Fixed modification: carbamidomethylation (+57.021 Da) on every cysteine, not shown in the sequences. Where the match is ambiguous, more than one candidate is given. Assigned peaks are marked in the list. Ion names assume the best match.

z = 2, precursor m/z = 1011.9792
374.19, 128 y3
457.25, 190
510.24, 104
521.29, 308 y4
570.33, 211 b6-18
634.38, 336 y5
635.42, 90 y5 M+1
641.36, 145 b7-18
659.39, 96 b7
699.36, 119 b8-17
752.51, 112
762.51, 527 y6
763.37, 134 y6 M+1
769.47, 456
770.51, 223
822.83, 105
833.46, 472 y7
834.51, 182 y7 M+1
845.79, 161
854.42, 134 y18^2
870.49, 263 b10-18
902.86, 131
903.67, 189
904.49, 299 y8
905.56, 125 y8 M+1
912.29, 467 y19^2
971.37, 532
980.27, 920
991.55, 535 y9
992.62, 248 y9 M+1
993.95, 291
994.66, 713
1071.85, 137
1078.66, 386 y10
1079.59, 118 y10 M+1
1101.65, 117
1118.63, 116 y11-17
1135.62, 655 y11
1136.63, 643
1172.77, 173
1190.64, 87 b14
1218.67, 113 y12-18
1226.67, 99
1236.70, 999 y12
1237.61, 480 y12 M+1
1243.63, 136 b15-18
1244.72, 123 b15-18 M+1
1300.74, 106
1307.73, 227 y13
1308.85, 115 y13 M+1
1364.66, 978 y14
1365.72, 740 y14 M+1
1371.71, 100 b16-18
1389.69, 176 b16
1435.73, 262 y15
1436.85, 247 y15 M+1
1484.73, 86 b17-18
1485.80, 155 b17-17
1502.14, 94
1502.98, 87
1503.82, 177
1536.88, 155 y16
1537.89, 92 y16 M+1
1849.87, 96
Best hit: LSN(+0.98)GNTAGATGSSAAQIM(+15.99)AQR (good, 90%) / LSNGN(+0.98)TAGATGSSAAQIM(+15.99)AQR (speculative, 5%)
Positional isomers that this scan does not fully resolve.
Mass error: +0.1 ppm
Explained intensity: 66%
Bond coverage: 16 of 20
Species: Staphylococcus aureus
Measured neutral mass: 2021.944 Da

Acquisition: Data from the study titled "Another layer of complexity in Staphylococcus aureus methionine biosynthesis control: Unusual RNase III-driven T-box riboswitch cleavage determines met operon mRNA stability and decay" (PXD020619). Sample: Staphylococcus aureus subsp. aureus str. Newman. Protein cleavage by trypsin. Fragments were measured at unit resolution, so match them within 0.5 m/z.